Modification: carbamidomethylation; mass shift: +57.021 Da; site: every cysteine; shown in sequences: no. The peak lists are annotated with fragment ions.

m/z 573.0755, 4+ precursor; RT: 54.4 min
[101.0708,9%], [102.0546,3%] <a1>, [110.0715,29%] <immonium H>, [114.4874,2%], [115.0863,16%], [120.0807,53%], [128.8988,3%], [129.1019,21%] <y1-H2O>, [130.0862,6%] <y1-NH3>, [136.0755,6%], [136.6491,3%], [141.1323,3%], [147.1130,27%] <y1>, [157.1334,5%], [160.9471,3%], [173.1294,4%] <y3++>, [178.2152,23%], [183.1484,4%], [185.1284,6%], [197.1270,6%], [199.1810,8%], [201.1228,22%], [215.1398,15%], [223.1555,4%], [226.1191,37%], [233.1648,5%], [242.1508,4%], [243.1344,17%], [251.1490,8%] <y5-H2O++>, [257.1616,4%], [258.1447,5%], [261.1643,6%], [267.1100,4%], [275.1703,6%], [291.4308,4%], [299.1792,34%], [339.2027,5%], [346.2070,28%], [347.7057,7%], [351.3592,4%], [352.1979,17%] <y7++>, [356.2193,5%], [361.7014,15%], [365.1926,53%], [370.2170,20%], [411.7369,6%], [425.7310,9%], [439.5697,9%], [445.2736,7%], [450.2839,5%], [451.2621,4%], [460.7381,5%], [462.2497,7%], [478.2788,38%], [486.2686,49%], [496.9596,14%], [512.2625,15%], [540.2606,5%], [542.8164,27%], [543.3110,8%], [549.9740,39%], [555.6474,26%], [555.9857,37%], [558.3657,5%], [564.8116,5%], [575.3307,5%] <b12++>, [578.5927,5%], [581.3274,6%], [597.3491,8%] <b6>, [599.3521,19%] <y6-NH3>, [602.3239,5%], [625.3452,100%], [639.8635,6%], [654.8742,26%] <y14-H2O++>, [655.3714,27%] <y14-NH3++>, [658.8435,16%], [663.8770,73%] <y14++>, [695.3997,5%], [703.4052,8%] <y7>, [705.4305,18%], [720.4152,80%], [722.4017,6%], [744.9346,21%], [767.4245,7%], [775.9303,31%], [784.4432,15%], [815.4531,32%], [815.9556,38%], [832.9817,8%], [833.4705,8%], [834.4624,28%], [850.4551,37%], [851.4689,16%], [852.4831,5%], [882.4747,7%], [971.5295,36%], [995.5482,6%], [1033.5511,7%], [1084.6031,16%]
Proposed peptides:
#1 EAGLLLHTGASVAVLGPSPSSVVK, fairly confident, 90%
Modified residues: none | Formula: C102H173N27O32 | Theoretical neutral mass: 2288.2740 Da | Mass error: -0.5 ppm | Measured neutral mass: 2288.273 Da

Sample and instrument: The sample: run type: standard; material: synthetic tryptic peptide pool. Instrument used: Orbitrap Fusion ETD. Fragmentation used: HCD. Source: synthetic peptides.